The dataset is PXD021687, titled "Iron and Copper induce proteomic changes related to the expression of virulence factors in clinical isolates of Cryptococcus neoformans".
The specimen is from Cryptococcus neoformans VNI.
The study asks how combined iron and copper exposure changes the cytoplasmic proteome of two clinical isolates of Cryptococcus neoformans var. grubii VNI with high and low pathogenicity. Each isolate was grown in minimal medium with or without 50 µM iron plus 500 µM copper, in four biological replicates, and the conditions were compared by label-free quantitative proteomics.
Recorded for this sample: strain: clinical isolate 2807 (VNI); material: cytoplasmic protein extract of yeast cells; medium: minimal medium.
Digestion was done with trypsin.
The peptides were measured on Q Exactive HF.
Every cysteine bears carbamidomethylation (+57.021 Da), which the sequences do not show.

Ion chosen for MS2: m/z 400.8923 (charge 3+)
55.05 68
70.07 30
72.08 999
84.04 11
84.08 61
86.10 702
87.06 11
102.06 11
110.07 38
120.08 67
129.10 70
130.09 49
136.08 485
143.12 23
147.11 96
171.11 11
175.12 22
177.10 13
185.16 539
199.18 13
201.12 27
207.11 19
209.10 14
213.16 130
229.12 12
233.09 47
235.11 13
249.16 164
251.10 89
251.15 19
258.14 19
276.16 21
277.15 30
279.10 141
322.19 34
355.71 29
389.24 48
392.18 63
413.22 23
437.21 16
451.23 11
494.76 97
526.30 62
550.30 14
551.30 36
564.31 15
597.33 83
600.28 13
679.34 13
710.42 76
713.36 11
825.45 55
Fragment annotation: 72.08 imm. V, 84.04 imm. E-18, 84.08 imm. K-17, 86.10 imm. L/I, 102.06 imm. E, 110.07 imm. H, 129.10 y1-18, 130.09 y1-17, 136.08 imm. Y, 147.11 y1, 185.16 a2, 201.12 DL-28 internal, 209.10 AH internal, 213.16 b2, 229.12 DL internal, 249.16 LY-28 internal, 251.10 YD-28 internal, 251.15 HL internal, 258.14 y2-18, 276.16 y2, 277.15 LY internal, 279.10 YD internal, 322.19 LAH internal, 355.71 y6^2, 389.24 y3, 392.18 LYD internal, 413.22 y7^2, 437.21 DLAH internal, 451.23 AHLE internal, 494.76 y8^2, 526.30 y4, 551.30 y9^2, 597.33 y5, 710.42 y6, 825.45 y7
Rank 1: VLYDLAHLEK
Estimated confidence: almost certain
PTMs: none
Monoisotopic mass: 1199.6550 Da
Bonds covered: 9 of 9
From protein: dTDP-4-dehydrorhamnose reductase (CNAG_03725, J9VII7)
Species: Cryptococcus neoformans
Order not fixed by the main ion series: none